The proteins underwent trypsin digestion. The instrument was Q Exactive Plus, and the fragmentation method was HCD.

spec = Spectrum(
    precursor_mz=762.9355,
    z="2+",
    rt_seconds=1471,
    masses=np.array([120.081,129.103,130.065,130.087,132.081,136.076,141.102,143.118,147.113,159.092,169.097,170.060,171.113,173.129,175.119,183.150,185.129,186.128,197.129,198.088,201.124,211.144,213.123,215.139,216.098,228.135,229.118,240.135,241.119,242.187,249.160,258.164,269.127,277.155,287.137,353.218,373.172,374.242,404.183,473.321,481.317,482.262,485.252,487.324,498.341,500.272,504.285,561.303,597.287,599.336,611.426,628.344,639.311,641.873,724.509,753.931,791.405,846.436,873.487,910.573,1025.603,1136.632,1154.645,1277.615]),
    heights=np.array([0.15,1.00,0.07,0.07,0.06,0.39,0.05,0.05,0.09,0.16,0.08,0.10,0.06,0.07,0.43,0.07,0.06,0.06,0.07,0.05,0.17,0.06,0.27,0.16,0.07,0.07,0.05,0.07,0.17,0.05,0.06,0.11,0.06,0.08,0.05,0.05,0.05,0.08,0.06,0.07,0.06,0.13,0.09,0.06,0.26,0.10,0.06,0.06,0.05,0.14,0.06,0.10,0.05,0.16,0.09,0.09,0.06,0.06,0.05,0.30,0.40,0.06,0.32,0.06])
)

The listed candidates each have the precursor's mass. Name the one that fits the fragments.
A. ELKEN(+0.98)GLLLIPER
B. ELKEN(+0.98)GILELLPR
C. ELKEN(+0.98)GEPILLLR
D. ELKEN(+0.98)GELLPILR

Candidate D, ELKEN(+0.98)GELLPILR.

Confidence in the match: 0.99
Fragment ions:
mz,ion
175.119,y(1)
215.139,a(2)
353.218,b(3)-H2O
373.172,int(KEN(+0.98))
481.317,y(4)-NH3
482.262,b(4)-H2O
498.341,y(4)
500.272,b(4)
597.287,b(5)-H2O
611.426,y(5)
641.873,y(11)²⁺
724.509,y(6)
753.931,p-H2O²⁺
910.573,y(8)
1025.603,y(9)
1136.632,y(10)-H2O
1154.645,y(10)